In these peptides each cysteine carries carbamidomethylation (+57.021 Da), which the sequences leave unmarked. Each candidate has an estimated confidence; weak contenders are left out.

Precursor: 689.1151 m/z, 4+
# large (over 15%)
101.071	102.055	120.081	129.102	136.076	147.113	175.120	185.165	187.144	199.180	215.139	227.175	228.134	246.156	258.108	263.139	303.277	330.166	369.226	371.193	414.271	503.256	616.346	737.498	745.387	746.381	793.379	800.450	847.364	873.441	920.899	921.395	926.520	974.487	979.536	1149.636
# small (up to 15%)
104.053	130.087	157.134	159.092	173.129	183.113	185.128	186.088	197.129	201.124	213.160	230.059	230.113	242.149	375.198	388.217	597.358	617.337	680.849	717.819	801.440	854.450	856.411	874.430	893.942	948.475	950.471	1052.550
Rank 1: LLEQLQEIGQEKEQLTQELQEAR [near certain, 99%]
Modified residues: none | Elemental formula: C117H197N33O43 | Monoisotopic mass: 2752.4243 Da | Mass error: +2.5 ppm | Explained intensity: 29% | Backbone bonds with an ion: 12 of 22 | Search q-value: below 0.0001 | From protein: GRIP1-associated protein 1 (GRIPAP1, Q4V328) | Order taken from the database: E3-L5, Q6-E7, G9-L15
Fragment matches:
175.12  y1
246.16  y2
375.20  y3
503.26  y4
616.35  y5
745.39  y6
873.44  y7
974.49  y8
893.94  y15^2+
227.18  b2
597.36  b5
854.45  b7
856.41  y7-NH3
199.18  a2
371.19  internal LEQ
101.07  Q immonium
102.06  E immonium

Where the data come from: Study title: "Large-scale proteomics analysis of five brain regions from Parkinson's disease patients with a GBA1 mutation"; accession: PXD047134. Organism(s): Homo sapiens. Proteins were cut into peptides with trypsin. MS/MS on Q Exactive HF, fragmentation by HCD.